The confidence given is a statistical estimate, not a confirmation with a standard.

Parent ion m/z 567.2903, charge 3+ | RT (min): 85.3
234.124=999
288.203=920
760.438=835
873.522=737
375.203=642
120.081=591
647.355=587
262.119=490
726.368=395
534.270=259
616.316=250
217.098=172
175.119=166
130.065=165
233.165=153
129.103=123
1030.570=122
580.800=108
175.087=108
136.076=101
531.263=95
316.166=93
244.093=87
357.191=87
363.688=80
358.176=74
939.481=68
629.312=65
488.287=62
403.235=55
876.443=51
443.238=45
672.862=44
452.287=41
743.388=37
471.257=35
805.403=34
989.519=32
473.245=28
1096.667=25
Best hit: DAGIGFTVNVPWNGPR (fairly high)
Modified residues: none | Precursor error: +0.7 ppm | Bonds covered: 6 of 15 | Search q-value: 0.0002 | Species: Mus musculus | Residues whose order the peaks leave open: D1-G3, I4-V8, N9-V10, N13-P15
Interpreted peaks: 175.119 y1 | 443.238 y4 | 629.312 y5 | 726.368 y6 | 363.688 y6++ | 939.481 y8 | 244.093 b3 | 120.081 imm. F
Further peaks fit a co-eluting peptide: NFLLIMDIR/2 at m/z 567.82, with 262.119 b2 | 288.203 y2 | 375.203 b3 | 488.287 b4 | 534.270 y4 | 647.355 y5 | 760.438 y6 | 873.522 y7

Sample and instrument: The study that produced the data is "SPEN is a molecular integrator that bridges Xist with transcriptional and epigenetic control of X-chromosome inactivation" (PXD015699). The sample was taken from Mus musculus. Experimental condition: material: nuclear extract; extract: GFP-trap immunoprecipitate. enzyme=trypsin. Note that the data were acquired on Q Exactive HF-X with HCD fragmentation.